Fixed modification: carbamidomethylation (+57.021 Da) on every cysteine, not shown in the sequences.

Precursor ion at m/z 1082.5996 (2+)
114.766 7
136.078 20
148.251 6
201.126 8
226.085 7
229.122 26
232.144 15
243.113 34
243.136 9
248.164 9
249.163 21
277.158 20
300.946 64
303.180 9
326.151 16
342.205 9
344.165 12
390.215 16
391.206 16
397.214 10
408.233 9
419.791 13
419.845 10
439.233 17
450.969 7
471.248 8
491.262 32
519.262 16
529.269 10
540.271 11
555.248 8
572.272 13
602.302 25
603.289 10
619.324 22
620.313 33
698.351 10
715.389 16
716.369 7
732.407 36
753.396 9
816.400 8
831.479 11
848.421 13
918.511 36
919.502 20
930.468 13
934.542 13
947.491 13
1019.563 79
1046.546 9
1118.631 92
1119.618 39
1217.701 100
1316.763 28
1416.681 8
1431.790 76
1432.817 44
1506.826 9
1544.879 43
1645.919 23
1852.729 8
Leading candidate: YINQTIDVVVTSVLQTSAGR
Conf.: near certain, 99%
Other possibilities: none
Mods: none; Formula: C94H158N26O32; Theoretical neutral mass: 2163.1535 Da; Precursor mass error: +14.4 ppm; Explained intensity: 69%; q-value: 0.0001; Protein match: PIN/TRAM domain-containing protein (BTBSAS_270005, A0A1D2JVE8); Location: 333-352; Organism: Brochothrix thermosphacta; Measured neutral mass: 2163.185 Da
Peak labels:
  232.144 y2
  303.180 y3
  390.215 y4
  491.262 y5
  619.324 y6
  732.407 y7
  831.479 y8
  918.511 y9
  1019.563 y10
  1118.631 y11
  1217.701 y12
  1316.763 y13
  1431.790 y14
  1544.879 y15
  1645.919 y16
  277.158 b2
  391.206 b3
  519.262 b4
  620.313 b5
  848.421 b7
  947.491 b8
  602.302 b5-H2O
  603.289 b5-NH3
  715.389 b6-H2O
  716.369 b6-NH3
  930.468 b8-NH3
  249.163 a2
  919.502 a8
  201.126 internal VT
  229.122 internal ID
  243.113 internal NQ
  136.078 immonium Y

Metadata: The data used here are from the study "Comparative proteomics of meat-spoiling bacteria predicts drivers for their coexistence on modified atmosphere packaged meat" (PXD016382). The sample: material: bacterial cells; medium: meat simulation medium; time: exponential growth phase. Protease: trypsin. Spectra were recorded on Q Exactive HF-X using HCD fragmentation.